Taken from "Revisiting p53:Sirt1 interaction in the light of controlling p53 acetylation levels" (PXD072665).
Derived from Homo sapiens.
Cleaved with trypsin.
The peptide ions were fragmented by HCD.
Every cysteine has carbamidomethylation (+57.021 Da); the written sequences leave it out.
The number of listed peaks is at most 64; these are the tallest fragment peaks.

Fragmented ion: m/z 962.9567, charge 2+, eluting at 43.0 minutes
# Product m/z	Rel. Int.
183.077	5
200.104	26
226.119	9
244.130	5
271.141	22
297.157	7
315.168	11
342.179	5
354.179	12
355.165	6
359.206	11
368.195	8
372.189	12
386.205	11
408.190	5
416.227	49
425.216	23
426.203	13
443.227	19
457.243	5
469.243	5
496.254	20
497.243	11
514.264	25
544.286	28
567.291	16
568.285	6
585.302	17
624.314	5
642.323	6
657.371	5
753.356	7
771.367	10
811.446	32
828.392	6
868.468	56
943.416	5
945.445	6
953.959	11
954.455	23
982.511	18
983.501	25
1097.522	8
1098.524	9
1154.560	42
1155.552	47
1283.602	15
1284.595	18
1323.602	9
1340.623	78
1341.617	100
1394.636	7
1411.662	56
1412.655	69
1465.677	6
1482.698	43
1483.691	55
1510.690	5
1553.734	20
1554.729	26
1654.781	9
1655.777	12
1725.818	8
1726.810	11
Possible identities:
1. AQATAAAGEGDNGPGLQGPSR (almost certain)
Molecular formula: C77H125N27O31; Calculated monoisotopic mass: 1923.9035 Da; Precursor error: -2.4 ppm; Matched intensity: 87%; Cleavages seen: 16 of 20; Measured neutral mass: 1923.899 Da; Termini: one end was not made by the enzyme; Order not fixed by the main ion series: A1-Q2, P14-G15, P19-R21
Fragment ions:
ion	m/z
y3	359.206
y4	416.227
y5	544.286
y6	657.371
y8	811.446
y9	868.468
y10	982.511
y12	1154.560
y13	1283.602
y14	1340.623
y15	1411.662
y16	1482.698
y17	1553.734
y18	1654.781
y19	1725.818
b2	200.104
b3	271.141
b4	372.189
b5	443.227
b6	514.264
b7	585.302
b8	642.323
b9	771.367
b10	828.392
b11	943.416
y3-NH3	342.179
y14-NH3	1323.602
y15-NH3	1394.636
y16-NH3	1465.677
b2-NH3	183.077
b4-H2O	354.179
b4-NH3	355.165
b5-H2O	425.216
b5-NH3	426.203
b6-H2O	496.254
b7-H2O	567.291
b8-H2O	624.314
b9-H2O	753.356
precursor-H2O++	953.959
precursor-NH3++	954.455
ATA-H2O internal	226.119
ATA internal	244.130
ATAA internal	315.168
y13 isotope	1284.595
y14 isotope	1341.617
y15 isotope	1412.655
y16 isotope	1483.691
y17 isotope	1554.729
y18 isotope	1655.777
y19 isotope	1726.810